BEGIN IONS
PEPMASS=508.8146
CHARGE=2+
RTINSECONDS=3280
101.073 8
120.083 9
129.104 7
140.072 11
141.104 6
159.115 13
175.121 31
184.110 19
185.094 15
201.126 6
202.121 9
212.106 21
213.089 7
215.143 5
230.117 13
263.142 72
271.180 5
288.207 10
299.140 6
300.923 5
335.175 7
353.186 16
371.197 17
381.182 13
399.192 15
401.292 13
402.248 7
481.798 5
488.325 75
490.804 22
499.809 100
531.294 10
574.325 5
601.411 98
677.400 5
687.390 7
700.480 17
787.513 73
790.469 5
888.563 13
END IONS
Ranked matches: {"QTSVLSLLR": "99%"}
Modified residues: none
Elemental formula: C44H81N13O14
Precursor mass error: +11.8 ppm
Protein: Phosphatidylglycerol lysyltransferase (mprF, A0A9Q3XVN9)
Location: 75-83
Order taken from the database: none
Fragment assignments: a1 101.073, y1 175.121, int LS 201.126, a2 202.121, b2-H2O 212.106, b2-NH3 213.089, b2 230.117, y2-NH3 271.180, y2 288.207, b3-H2O 299.140, b4-NH3 399.192, y3 401.292, y4 488.325, parent-H2O++ 499.809, y5 601.411, y6 700.480, y7 787.513, y8 888.563

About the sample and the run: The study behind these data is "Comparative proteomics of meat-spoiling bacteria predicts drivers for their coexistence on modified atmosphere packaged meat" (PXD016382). The digest was prepared with trypsin. The instrument in this experiment was Q Exactive HF-X; ions were fragmented by HCD.